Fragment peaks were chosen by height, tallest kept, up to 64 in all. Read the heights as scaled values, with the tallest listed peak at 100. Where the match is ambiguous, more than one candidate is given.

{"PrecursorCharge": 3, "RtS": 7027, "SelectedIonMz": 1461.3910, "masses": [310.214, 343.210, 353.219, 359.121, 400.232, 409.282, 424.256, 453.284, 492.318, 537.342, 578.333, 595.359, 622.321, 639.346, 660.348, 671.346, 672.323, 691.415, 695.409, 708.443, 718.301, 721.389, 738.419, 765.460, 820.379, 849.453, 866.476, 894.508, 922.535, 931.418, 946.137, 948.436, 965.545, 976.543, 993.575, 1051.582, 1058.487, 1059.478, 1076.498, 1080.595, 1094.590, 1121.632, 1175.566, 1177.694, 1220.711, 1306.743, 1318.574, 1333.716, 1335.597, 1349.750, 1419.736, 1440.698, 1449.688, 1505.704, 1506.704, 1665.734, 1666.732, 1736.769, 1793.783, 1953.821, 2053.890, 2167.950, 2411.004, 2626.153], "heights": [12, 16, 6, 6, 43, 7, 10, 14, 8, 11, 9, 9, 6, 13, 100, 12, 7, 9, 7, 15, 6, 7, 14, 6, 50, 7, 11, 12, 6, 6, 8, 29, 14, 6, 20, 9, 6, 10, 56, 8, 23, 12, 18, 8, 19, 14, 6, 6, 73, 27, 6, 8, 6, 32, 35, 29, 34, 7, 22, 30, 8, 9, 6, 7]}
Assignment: AAIPLAK(+43.01)GEVQVEPIVVTIDENVC(+57.02)GAC(+57.02)GIC(+57.02)VQQC(+57.02)PYGAPR, probability 90%
Modifications: carbamylation on K7, carbamidomethylation on C24, carbamidomethylation on C27, carbamidomethylation on C30 and carbamidomethylation on C34; Precursor error: +4.2 ppm; Share of listed intensity explained: 76%; Bond coverage: 23 of 39; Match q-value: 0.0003; Measured neutral mass: 4381.151 Da; Order taken from the database: A1-P4, L5-A6, P14-I19, D20-V23, G28-I29, P35-Y36, A38-R40
What each peak is: 310.214 internal-PIV; 343.210 y3; 353.219 b4; 359.121 internal-DEN; 400.232 y4; 409.282 internal-PIVV; 453.284 internal-PLAK(+43.01); 537.342 b6; 639.346 internal-PLAK(+43.01)GE; 660.348 y6; 691.415 b7-NH3; 708.443 b7; 765.460 b8; 820.379 y7; 894.508 b9; 931.418 y8-NH3; 948.436 y8; 976.543 b10-NH3; 993.575 b10; 1059.478 y9-NH3; 1076.498 y9; 1121.632 b11; 1175.566 y10; 1220.711 b12; 1318.574 y11-NH3; 1335.597 y11; 1349.750 b13; 1505.704 y13; 1506.704 y13 isotope; 1665.734 y14; 1666.732 y14 isotope; 1736.769 y15; 1793.783 y16; 1953.821 y17; 2411.004 y21

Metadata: Material from Methanococcus maripaludis was analysed. Cell pellets lysed in urea/thiourea, reduced with DTT, alkylated with iodoacetamide, trypsin digested, ZipTip C18 desalted; nanoLC on Acclaim PepMap C18 with label-free DDA on a Q Exactive HF via NanoMate. Conditions of this sample: strain: JJ (DSM 2067); genome: CP026606; material: cells; medium: McSe medium. Digestion protease: trypsin. Fragmentation was done with HCD.